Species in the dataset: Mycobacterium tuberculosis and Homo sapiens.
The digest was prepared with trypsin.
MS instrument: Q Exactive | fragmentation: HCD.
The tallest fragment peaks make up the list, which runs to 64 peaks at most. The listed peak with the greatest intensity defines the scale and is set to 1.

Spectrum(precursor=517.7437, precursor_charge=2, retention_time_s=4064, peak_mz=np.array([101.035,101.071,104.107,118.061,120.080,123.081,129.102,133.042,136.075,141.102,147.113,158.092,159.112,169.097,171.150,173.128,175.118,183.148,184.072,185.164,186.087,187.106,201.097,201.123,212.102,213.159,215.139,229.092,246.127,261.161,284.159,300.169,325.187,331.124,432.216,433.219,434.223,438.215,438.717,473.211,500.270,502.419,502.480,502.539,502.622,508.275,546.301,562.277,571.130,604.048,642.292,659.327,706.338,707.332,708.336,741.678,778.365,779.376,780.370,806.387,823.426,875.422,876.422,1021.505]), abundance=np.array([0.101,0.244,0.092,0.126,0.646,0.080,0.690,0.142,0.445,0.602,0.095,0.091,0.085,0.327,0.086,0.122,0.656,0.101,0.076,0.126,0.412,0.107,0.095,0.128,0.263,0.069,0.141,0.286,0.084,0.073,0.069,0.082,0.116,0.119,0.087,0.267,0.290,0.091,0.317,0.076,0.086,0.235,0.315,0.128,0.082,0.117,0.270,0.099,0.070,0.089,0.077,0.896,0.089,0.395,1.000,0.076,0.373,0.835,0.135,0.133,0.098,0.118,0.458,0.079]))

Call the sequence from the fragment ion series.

The precursor sits at m/z 517.7437 with charge 2+, so the neutral mass is 1033.473 Da.

y-ion series, C-terminus onward, starting at 19.018 (water plus a proton):
y1 175.118: +156.100 = R
y? 562.277: +387.159 = a gap of unknown composition
y? 659.327: +97.050 = P
y? 806.387: +147.060 = F
MH+ exceeds the last y ion by 228.09, corresponding to a gap, perhaps D + L/I, or E + V, or M + P, or N + N

With a proton (1.007) as the starting point, the b ladder from the N-terminus reads:
b1 101.035: +100.028 = G with the terminal +43.01
b2 229.092: +128.057 = Q
b4 473.211: +244.119 = a gap, perhaps F + P, or L/I + M

Together the steps give [+43.0058]-GQFP<387.159>R, with each open stretch written as its mass.

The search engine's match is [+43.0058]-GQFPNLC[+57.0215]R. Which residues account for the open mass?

387.159: NLC[+57.0215], 387.158 by calculation
Total: 1033.476 Da calculated, 1033.473 Da from the precursor.

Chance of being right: 85%
Peaks accounted for: 101.035 -> b1; 101.071 -> imm. Q; 120.080 -> imm. F; 133.042 -> imm. C(cam); 158.092 -> y1-NH3; 175.118 -> y1; 201.097 -> a2; 229.092 -> b2; 325.187 -> int PNL; 473.211 -> b4; 562.277 -> y4; 642.292 -> y5-NH3; 659.327 -> y5; 806.387 -> y6